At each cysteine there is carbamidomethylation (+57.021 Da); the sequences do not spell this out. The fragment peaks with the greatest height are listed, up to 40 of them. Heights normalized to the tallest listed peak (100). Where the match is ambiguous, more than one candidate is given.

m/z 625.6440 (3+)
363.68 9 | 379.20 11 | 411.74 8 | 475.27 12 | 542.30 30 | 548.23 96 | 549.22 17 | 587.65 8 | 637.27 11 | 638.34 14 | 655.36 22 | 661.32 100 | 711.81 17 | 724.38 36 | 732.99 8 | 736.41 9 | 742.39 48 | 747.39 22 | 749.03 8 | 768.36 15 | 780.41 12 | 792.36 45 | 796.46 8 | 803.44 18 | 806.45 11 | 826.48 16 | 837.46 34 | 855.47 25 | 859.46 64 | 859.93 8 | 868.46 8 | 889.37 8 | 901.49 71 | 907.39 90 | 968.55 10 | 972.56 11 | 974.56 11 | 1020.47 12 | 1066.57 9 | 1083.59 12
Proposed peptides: {"QHLIYSLLDMIEEDR": 0.90}
Elemental formula: C82H131N21O27S; Precursor error: -7.6 ppm; Intensity explained: 61%; Backbone bonds with an ion: 7 of 14; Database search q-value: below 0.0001; Precursor neutral mass: 1873.910 Da
Annotation: 475.27 (b4-NH3), 542.30 (b9²⁺), 548.23 (y4), 638.34 (b5-NH3), 655.36 (b5), 661.32 (y5), 724.38 (b6-H2O), 742.39 (b6), 792.36 (y6), 837.46 (b7-H2O), 855.47 (b7), 889.37 (y7-H2O), 907.39 (y7), 968.55 (b8), 1020.47 (y8), 1066.57 (b9-NH3), 1083.59 (b9)

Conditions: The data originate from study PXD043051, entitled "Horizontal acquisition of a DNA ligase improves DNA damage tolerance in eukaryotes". The material is from Adineta vaga. Recorded for this sample: material: whole animal soluble protein extract. Proteolytic enzyme: trypsin. The data come from timsTOF Pro.